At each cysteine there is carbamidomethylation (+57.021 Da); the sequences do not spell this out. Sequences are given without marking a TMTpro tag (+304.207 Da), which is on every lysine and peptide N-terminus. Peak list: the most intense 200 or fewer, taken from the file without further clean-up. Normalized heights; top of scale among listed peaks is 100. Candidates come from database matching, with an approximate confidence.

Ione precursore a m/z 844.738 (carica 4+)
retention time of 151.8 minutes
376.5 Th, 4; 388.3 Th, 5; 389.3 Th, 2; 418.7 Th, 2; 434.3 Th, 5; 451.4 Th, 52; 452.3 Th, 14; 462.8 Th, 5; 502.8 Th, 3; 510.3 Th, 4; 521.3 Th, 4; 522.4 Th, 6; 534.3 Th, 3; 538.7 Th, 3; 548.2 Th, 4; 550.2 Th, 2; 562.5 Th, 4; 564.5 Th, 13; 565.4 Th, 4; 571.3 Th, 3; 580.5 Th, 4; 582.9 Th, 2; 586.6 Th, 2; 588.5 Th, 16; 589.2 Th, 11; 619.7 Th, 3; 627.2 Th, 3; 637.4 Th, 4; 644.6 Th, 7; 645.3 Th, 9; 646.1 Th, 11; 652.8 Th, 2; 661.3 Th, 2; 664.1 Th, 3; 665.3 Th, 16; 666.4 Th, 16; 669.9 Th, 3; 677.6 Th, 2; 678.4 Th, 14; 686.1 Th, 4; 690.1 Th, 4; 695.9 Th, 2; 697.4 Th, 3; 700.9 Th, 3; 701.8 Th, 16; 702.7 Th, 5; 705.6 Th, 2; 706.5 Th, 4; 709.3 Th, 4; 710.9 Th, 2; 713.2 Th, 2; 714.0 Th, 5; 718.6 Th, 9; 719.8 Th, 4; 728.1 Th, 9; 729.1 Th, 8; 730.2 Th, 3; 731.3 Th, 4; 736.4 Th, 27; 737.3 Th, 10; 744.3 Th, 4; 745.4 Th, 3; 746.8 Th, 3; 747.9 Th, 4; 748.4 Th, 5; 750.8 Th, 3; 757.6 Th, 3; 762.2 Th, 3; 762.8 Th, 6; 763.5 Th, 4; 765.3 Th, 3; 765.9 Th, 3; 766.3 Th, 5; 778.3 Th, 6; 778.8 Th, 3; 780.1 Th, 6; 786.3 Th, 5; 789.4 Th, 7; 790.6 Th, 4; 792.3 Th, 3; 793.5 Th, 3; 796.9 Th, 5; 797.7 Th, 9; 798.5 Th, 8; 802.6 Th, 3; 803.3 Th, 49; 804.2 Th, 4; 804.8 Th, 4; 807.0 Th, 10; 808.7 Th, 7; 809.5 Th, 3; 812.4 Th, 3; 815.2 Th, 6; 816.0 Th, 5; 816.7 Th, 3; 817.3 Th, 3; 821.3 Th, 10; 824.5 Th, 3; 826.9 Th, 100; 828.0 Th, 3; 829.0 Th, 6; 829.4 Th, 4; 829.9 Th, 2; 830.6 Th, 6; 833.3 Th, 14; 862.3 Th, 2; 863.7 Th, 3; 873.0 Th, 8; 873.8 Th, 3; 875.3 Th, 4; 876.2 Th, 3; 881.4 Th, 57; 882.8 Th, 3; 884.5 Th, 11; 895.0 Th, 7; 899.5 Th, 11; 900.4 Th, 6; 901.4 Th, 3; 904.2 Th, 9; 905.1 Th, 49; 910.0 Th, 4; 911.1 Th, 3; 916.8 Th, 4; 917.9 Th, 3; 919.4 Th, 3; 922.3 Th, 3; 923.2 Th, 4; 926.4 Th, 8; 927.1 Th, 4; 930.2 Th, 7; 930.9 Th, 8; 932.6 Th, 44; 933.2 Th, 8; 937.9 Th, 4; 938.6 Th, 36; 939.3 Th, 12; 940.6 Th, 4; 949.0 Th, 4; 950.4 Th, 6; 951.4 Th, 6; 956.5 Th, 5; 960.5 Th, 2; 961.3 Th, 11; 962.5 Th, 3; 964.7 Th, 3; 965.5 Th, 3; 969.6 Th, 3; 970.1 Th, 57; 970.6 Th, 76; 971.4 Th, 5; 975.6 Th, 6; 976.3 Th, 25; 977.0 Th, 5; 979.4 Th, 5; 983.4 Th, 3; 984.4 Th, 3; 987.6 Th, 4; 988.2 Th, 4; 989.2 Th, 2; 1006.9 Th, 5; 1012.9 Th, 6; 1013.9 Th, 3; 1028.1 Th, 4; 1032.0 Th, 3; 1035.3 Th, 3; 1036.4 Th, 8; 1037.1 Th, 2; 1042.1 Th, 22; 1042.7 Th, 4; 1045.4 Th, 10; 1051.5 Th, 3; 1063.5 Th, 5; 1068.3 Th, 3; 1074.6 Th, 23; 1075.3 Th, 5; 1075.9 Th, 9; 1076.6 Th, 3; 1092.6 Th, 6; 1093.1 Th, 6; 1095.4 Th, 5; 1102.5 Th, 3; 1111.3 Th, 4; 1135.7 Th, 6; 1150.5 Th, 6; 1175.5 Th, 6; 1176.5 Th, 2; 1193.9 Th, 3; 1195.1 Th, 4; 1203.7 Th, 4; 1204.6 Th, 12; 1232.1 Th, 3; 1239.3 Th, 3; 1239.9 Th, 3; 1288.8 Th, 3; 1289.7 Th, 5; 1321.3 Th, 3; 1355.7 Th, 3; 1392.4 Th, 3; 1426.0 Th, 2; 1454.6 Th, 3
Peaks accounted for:
ion	m/z
y1	451.4
y1 iso1	452.3
y2	564.5
y2 iso1	565.4
b3	588.5
y3	665.3
y4-H2O	718.6
y4-H2O iso1	719.8
y4	736.4
y4 iso1	737.3
y5	899.5
y5 iso1	900.4
y6	970.6
y6 iso1	971.4
b7	1076.6
b9	1288.8
Top candidate: EPGLFDLVIINDDLDKAYATLK
Assignment confidence: firm, 99%
Competing matches: none found
Modifications: only the fixed ones
Formula: C137[13C]21H254N28[15N]6O45
Cleavages seen: 9 of 21
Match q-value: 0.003
Precursor neutral mass: 3374.923 Da
Order taken from the database: E1-G3, L4-L7, V8-I9, I10-K16

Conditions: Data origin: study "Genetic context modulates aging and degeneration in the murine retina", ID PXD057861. The analysed material came from Mus musculus. Sample conditions: material: retina; mixed conditions: nine mouse strains at 4, 12 and 18 months, both sexes, plus pooled carrier channel. Enzyme used for proteolysis: trypsin. Mass spectrometer Orbitrap Eclipse, fragmentation CID. Fragment tolerance: 0.5 m/z.